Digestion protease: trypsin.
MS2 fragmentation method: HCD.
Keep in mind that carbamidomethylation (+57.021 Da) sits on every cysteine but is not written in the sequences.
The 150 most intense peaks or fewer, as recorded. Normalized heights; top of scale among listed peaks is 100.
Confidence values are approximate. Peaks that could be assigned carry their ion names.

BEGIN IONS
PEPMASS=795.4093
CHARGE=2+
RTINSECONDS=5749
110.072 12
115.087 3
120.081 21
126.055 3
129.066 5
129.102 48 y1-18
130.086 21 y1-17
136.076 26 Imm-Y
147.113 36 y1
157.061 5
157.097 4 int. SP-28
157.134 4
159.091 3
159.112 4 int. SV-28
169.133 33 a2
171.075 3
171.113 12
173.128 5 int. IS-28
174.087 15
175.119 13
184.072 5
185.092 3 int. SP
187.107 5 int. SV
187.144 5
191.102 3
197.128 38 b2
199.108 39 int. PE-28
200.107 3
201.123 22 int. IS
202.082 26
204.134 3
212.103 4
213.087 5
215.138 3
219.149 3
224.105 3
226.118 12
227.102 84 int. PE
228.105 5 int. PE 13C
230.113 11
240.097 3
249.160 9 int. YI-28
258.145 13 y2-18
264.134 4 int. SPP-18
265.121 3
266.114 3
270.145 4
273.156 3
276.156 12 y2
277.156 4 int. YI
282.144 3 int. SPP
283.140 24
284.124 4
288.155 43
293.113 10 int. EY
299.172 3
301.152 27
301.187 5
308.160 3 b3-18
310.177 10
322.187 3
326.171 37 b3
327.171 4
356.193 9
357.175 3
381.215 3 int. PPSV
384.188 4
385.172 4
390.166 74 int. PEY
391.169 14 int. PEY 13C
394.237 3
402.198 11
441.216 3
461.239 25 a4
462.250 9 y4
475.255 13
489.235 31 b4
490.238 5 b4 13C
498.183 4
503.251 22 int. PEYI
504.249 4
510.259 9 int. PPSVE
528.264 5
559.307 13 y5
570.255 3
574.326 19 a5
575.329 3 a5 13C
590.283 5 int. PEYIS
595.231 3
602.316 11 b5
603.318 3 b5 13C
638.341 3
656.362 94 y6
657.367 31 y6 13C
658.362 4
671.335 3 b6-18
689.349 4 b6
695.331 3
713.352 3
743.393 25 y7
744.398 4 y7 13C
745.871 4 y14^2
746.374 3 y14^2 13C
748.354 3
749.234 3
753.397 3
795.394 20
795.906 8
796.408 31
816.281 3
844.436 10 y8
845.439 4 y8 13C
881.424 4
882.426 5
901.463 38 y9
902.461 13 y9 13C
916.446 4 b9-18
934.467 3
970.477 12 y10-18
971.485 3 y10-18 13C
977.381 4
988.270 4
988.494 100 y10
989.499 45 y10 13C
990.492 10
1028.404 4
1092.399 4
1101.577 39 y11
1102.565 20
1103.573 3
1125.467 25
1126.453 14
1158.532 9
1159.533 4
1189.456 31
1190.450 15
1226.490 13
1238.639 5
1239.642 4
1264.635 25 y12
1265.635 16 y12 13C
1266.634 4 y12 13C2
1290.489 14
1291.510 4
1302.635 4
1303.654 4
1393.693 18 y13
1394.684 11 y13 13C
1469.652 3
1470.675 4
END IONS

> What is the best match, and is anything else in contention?
VPEYISGTSPPSVEK 0.99

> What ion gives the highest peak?
m/z 988.494 is due to y10, that is, the last 10 residues (SGTSPPSVEK), charge 1+.

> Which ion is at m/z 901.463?
m/z: 901.463 | Ion: y9 | Description: the last 9 residues (GTSPPSVEK), charge 1+

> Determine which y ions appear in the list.
y1, y2, y4, y5, y6, y7, y8, y9, y10, y11, y12, y13 and y14.

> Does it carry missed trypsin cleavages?
None were missed.